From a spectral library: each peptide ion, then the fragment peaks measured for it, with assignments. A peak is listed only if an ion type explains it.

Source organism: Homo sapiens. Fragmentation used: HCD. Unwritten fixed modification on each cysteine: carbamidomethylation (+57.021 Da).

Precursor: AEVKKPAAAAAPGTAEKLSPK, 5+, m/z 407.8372
129.102,1000[y(1)-H2O] 244.165,478[y(2)] 173.092,442[a(2)] 201.087,431[b(2)] 226.154,368[y(2)-H2O]
514.289,219[y(10)(2+)] 343.197,218[y(10)(3+)] 505.286,181[y(10)-H2O(2+)] 331.197,181[y(3)] 465.765,164[y(9)(2+)]
456.760,152[y(9)-H2O(2+)] 147.113,136[y(1)] 444.279,120[y(4)] 701.419,108[y(6)] 240.134,107[int. PAA]
572.374,100[y(5)] 437.252,94[y(8)(2+)] 428.249,90[b(4)] 130.086,89[y(1)-NH3] 772.455,85[y(7)]
469.275,83[b(10)(2+)] 433.757,76[b(9)(2+)] 930.522,75[y(9)] 456.207,70[int. PGTAE] 389.234,68[b(8)-H2O(2+)]
327.165,67[int. APGT] 912.511,66[y(9)-H2O] 386.730,65[y(7)(2+)] 311.169,60[int. PAAA] 866.505,57[b(9)]
256.129,56[int. PGT] 425.254,54[b(9)-H2O(2+) iso1] 424.752,52[b(9)-H2O(2+)] 226.118,51[int. APG] 496.281,50[b(11)-NH3(2+)]
382.206,49[int. PAAAA] 238.118,48[int. PGT-H2O]
How sure: almost certain, 99%

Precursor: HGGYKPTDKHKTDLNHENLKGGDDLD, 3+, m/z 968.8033
195.087,1000[b(2)] 543.265,728[b(5)] 415.171,629[b(4)] 856.391,581[b(8)] 963.125,468[precursor-NH3(3+)]
719.318,455[y(7)] 387.177,408[a(4)] 252.108,397[b(3)] 552.271,379[b(10)-H2O(2+)] 625.323,345[b(11)(2+)]
915.453,327[b(16)(2+)] 984.486,306[b(9)] 561.275,281[b(10)(2+)] 733.861,267[b(13)(2+) iso1] 345.103,267[int. GGDD]
1024.997,262[y(18)(2+)] 946.444,262[y(9)] 1181.564,257[y(21)(2+)] 733.360,251[b(13)(2+)] 1093.534,247[b(19)(2+)]
1655.743,241[y(15)] 442.228,203[int. KPTD] 266.160,201[int. KH] 966.481,167[b(9)-H2O] 1355.668,164[y(24)(2+)]
846.928,164[b(15)(2+)] 167.092,160[a(2)] 1158.093,156[b(20)(2+) iso1] 1439.693,152[y(13)] 1212.557,150[y(11)]
962.801,144[precursor-H2O(3+)] 1326.597,141[y(12)] 1347.160,140[y(24)-NH3(2+)] 675.853,135[b(12)(2+)] 1554.720,132[y(14)]
1075.495,130[y(10)] 1245.618,124[y(22)(2+)] 707.384,119[int. PTDKHK] 234.098,117[b(3)-H2O] 960.959,116[y(17)(2+)]
1318.158,115[y(23)-H2O(2+)] 525.256,110[b(5)-H2O] 1103.542,109[b(10)-H2O] 1016.003,104[y(18)-H2O(2+)] 1172.576,104[y(21)-H2O(2+)]
789.906,102[b(14)(2+)] 591.225,101[y(6)] 1272.121,100[b(23)(2+)] 1157.593,96[b(20)(2+)] 1249.629,95[b(11)]
892.430,95[y(16)(2+)] 492.748,94[b(9)(2+)] 1783.871,94[y(16)]
How sure: almost certain, 99%